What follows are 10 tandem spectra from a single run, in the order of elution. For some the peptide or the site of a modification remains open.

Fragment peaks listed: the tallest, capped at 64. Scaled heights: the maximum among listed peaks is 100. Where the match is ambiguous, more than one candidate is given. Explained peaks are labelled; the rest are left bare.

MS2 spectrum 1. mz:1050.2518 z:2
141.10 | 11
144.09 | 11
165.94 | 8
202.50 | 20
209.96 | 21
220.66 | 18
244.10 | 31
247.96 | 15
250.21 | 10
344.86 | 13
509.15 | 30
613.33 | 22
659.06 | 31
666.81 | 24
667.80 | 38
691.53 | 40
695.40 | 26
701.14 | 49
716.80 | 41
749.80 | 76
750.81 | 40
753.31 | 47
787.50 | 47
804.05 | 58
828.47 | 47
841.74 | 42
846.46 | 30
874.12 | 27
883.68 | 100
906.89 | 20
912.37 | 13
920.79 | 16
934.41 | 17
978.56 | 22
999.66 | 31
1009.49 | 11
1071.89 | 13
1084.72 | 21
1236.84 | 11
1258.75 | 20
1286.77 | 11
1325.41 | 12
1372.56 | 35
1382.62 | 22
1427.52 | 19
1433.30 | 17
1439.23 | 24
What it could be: no peptide assigned

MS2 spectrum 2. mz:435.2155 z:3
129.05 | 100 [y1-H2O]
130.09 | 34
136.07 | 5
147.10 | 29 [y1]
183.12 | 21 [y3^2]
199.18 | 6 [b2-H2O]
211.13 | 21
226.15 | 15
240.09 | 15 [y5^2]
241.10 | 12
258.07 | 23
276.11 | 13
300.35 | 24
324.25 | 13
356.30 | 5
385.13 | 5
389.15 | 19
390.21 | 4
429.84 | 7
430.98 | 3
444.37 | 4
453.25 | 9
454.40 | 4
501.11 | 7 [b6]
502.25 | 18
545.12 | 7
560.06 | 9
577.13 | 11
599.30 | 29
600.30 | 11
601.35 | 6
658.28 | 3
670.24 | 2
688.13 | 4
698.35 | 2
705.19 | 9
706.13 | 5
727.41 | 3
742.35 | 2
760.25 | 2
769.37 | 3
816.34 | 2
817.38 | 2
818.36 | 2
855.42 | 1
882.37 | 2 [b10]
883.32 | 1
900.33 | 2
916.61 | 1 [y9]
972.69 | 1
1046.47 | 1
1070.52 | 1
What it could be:
1) ESGGGLVQPGGSMK (prob. 0.30)

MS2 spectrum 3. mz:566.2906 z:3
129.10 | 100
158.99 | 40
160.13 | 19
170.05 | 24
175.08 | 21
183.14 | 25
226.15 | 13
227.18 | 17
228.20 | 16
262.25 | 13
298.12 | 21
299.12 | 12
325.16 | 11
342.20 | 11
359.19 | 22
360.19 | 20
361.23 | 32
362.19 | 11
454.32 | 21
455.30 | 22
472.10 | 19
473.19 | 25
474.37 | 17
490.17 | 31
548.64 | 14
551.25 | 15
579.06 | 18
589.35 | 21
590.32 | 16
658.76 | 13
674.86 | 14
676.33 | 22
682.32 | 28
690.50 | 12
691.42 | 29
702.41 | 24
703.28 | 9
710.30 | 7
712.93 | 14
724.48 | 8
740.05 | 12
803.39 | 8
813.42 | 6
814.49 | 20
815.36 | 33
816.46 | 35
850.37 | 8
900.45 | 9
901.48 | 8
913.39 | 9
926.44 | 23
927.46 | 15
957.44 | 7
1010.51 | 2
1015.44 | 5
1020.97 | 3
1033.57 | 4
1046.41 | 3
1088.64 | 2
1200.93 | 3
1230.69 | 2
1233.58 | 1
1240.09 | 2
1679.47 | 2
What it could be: no reliable match

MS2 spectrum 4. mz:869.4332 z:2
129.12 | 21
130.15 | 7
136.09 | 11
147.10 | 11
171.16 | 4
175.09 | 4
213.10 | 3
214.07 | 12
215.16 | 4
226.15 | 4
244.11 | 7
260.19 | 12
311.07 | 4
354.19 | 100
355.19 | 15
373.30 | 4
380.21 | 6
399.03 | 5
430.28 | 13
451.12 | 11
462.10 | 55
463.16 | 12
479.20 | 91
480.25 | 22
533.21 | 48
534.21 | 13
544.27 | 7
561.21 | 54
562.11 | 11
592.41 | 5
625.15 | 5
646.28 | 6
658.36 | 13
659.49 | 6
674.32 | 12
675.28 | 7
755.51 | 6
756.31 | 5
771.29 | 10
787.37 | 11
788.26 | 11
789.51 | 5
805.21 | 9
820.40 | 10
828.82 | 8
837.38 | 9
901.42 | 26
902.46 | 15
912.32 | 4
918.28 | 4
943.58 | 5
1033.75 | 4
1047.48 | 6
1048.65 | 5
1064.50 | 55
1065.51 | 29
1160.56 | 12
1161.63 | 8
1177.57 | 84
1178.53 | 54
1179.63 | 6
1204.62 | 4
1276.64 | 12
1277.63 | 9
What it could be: unknown

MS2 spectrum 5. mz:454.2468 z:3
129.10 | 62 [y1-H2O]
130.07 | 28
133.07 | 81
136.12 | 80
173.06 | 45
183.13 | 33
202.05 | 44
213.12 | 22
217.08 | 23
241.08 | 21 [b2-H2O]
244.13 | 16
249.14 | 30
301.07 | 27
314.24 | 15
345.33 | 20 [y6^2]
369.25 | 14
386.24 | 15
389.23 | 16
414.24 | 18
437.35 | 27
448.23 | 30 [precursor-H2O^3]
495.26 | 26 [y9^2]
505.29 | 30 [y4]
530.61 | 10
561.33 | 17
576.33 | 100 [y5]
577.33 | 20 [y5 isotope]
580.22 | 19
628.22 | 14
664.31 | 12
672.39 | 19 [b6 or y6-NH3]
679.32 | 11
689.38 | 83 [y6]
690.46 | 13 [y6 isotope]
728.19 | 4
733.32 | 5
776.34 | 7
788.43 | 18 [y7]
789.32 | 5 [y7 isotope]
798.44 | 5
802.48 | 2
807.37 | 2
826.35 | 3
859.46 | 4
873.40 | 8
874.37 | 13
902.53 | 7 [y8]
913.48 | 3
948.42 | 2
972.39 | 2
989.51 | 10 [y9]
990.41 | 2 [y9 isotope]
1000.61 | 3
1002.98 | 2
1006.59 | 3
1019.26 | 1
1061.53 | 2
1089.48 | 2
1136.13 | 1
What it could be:
1) EELSNVLAAMRK (prob. 0.95)
PTMs: none
Theoretical neutral mass: 1359.7180 Da
Order not shown by the fragments: E1-L3, A9-K12

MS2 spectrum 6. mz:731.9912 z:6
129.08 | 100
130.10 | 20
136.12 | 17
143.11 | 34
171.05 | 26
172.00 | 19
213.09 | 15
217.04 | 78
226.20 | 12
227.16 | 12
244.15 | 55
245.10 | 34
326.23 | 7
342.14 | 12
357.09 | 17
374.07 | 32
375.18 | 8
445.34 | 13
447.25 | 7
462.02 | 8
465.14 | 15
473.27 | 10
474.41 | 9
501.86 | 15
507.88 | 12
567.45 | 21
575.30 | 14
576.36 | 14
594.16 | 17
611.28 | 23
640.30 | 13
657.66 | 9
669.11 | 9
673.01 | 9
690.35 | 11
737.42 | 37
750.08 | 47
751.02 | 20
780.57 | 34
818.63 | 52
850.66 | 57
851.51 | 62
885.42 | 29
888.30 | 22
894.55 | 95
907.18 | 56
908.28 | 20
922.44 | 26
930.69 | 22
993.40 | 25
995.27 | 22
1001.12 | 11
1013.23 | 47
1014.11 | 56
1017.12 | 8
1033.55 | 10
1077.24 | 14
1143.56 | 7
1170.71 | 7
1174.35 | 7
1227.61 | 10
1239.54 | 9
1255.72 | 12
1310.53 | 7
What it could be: no peptide assigned

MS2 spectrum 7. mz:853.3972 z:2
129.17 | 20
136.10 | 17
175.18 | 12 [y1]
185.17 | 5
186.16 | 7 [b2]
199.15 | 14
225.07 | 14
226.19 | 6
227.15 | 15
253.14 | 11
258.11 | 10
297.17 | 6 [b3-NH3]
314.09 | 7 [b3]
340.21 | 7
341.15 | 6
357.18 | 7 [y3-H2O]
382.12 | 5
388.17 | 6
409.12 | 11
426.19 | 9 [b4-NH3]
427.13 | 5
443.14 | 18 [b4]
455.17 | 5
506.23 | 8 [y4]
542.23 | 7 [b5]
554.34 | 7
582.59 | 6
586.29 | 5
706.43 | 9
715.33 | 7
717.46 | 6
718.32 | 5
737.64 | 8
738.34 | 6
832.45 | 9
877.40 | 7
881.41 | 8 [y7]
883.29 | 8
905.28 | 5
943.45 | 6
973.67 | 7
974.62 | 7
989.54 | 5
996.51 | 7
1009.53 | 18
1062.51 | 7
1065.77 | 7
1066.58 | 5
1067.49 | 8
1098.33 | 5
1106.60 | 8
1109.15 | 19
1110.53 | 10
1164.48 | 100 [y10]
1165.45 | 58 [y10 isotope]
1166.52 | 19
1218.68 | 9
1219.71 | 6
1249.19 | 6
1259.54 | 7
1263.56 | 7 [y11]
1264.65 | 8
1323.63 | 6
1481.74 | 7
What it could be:
1) ANQEVPGELFDMAER (prob. 0.99)
PTMs: none
Theoretical neutral mass: 1704.7777 Da
Order not shown by the fragments: A1-N2, P6-E8, L9-D11, M12-E14

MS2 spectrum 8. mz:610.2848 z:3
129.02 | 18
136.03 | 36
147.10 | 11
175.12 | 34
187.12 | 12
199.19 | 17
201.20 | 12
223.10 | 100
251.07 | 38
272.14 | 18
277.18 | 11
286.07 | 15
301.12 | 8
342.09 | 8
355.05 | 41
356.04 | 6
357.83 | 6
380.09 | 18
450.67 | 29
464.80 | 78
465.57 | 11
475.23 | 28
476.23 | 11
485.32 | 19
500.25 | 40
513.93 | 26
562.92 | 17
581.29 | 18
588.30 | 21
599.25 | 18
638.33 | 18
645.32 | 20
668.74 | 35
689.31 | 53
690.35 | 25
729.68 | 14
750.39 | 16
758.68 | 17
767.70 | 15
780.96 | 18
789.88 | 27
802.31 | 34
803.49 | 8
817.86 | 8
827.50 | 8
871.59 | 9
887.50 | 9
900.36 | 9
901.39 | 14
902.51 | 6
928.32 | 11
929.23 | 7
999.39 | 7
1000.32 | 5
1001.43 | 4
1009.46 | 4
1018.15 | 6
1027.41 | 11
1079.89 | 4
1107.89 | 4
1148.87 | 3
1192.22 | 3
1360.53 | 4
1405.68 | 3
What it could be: unassigned

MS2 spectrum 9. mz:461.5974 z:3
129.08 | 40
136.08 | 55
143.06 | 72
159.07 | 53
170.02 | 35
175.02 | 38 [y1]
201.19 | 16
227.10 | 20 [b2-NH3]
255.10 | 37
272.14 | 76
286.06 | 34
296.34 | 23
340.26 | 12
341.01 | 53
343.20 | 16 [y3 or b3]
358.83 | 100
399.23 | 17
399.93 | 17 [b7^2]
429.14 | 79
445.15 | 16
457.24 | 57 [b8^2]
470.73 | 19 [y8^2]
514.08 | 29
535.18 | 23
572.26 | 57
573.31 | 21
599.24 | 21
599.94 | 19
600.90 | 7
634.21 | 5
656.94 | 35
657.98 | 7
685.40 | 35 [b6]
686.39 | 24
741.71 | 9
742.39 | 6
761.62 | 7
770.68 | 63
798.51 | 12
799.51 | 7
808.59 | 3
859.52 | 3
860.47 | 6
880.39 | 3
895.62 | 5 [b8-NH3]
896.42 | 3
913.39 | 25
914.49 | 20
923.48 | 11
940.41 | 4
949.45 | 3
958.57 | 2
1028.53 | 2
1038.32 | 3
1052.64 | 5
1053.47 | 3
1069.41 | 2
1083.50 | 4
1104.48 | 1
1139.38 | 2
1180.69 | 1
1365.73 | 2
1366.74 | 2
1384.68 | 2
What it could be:
1) KDVTIQNLQPAR (prob. 0.35)
2) KSEPQKLTAPQR (prob. 0.05)

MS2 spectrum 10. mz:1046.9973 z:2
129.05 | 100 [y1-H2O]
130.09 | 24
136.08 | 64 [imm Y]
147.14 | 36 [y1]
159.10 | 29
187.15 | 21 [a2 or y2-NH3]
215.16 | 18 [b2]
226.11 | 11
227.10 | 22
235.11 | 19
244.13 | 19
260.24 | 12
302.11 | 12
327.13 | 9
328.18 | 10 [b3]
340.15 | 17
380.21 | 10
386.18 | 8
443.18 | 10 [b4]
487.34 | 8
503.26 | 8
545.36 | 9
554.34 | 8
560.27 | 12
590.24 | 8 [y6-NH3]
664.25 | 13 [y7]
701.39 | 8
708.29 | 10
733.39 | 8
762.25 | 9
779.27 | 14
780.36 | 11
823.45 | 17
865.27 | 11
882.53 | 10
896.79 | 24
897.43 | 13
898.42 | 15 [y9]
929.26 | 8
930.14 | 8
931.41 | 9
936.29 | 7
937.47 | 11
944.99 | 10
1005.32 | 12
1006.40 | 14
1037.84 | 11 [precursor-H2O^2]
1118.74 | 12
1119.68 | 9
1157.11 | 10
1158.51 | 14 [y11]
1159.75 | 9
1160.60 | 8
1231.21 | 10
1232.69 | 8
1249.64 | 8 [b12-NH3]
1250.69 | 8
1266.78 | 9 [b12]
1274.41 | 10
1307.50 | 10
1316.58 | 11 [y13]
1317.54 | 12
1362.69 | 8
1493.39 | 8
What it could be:
1) DVLDGYNGTIFAYGQTSSGK (prob. 0.85)
PTMs: none
Theoretical neutral mass: 2091.9749 Da
Order not shown by the fragments: D1-V2, G5-N7, G8-T9, I10-F11, G14-G19

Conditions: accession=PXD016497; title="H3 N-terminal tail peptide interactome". The sample is from Xenopus laevis. Conditions of this sample: material: egg extract; extract: biotinylated H3.3 N-terminal tail peptide pull-down, streptavidin beads. The proteins were cleaved with trypsin. The measurements used Orbitrap Fusion as the mass spectrometer and HCD for fragmentation. Expect fragment mass errors of up to 0.5 m/z.